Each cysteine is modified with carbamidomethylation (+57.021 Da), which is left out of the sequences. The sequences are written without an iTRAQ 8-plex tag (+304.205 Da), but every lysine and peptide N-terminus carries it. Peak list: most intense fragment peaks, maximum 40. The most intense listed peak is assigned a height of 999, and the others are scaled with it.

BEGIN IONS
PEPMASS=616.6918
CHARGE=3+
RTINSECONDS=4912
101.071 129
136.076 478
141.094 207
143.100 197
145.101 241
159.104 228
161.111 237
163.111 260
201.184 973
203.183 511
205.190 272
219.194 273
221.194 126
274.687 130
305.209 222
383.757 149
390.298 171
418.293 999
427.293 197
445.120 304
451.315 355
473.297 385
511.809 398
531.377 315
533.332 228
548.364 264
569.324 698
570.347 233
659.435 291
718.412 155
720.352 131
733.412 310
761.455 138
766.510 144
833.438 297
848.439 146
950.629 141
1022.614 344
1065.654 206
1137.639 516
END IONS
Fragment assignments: y1 +K = 451.315, y2 +P = 548.364, y2²⁺ = 274.687, b1 +I = 418.293, b2 +I = 531.377, b3 +Q = 659.435, b6 +LLD(+21.98) = 1022.614, b7 +D = 1137.639, a1 = 390.298, imm(Q) = 101.071, imm(Y) = 136.076, tag ion = 305.209
Best match: IIQLLDDYPK + a sodium ion in place of a proton (+21.982 Da) (site open), 90%
Neutral mass: 1847.054 Da

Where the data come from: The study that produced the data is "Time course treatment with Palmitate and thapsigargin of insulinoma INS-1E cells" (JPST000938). Sample source (organism): Rattus rattus. Experimental condition: material: INS-1E insulinoma cells; strain: INS-1E. The protease used was trypsin. These are HCD spectra acquired on LTQ Orbitrap Velos.